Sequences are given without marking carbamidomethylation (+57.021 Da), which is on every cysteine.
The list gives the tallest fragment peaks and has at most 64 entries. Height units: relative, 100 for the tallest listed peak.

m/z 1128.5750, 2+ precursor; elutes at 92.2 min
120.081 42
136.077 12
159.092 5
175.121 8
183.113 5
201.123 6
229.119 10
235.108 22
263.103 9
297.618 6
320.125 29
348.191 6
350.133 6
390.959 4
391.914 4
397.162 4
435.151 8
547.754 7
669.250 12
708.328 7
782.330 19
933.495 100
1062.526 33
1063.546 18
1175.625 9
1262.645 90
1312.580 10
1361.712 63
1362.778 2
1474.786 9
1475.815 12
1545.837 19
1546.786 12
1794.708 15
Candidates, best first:
  IDFGDYALVSLEPFWLTNR 0.99
Calculated mass: 2255.1263 Da; Share of listed intensity explained: 81%; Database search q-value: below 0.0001; Source protein: Large ribosomal subunit protein uL16 (rplP, A0A0B7GX64); Measured neutral mass: 2255.135 Da
Annotation:
120.081 42 immonium F
136.077 12 immonium Y
159.092 5 immonium W
175.121 8 y1+
183.113 5 unknown
201.123 6 a2+
229.119 10 b2+
235.108 22 YA internal
263.103 9 DF internal
297.618 6 unknown
320.125 29 DFG internal
348.191 6 a3+
350.133 6 DYA internal
390.959 4 unknown
391.914 4 unknown
397.162 4 unknown
435.151 8 DFGD internal
547.754 7 unknown
669.250 12 unknown
708.328 7 unknown
782.330 19 b7+
933.495 100 y7+
1062.526 33 y8+
1063.546 18 unknown
1175.625 9 y9+
1262.645 90 y10+
1312.580 10 unknown
1361.712 63 y11+
1362.778 2 unknown
1474.786 9 y12+
1475.815 12 unknown
1545.837 19 y13+
1546.786 12 unknown
1794.708 15 unknown

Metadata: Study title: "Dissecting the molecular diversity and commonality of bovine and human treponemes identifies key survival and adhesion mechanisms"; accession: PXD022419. Sample conditions: material: cell pellet. Proteolysis was carried out with trypsin. Note that the instrument was Q Exactive.